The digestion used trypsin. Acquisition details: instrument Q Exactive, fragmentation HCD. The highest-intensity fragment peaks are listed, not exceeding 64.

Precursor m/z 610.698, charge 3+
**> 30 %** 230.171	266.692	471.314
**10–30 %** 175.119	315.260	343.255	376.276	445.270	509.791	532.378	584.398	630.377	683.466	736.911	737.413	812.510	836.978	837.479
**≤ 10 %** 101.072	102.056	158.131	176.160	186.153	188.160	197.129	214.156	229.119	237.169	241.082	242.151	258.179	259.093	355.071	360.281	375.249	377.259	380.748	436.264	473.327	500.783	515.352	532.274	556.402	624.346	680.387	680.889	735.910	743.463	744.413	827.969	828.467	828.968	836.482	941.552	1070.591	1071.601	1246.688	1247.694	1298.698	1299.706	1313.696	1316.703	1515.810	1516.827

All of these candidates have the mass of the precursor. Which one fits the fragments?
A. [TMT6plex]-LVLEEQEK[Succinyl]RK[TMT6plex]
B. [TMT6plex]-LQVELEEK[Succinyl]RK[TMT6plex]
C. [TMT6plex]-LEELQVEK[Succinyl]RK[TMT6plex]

B ([TMT6plex]-LQVELEEK[Succinyl]RK[TMT6plex]).

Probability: 0.90
Fragment ions: 101.07 immonium Q | 102.06 immonium E | 230.17 intact tag | 258.18 y2-NH3(2+) | 266.69 y2(2+) | 315.26 a1 | 343.26 b1 | 376.28 y1 | 380.75 y3(2+) | 436.26 y4-H2O(2+) | 445.27 y4(2+) | 471.31 b2 | 500.78 y5-H2O(2+) | 509.79 y5(2+) | 515.35 y2-NH3 | 532.38 y2 | 680.39 y8(2+) | 680.89 y8(2+) iso1 | 735.91 y9-NH3(2+) | 743.46 y3-NH3 | 744.41 y9(2+) | 812.51 b5 | 941.55 b6 | 1070.59 b7 | 1071.60 b7 iso1 | 1298.70 b8 | 1299.71 b8 iso1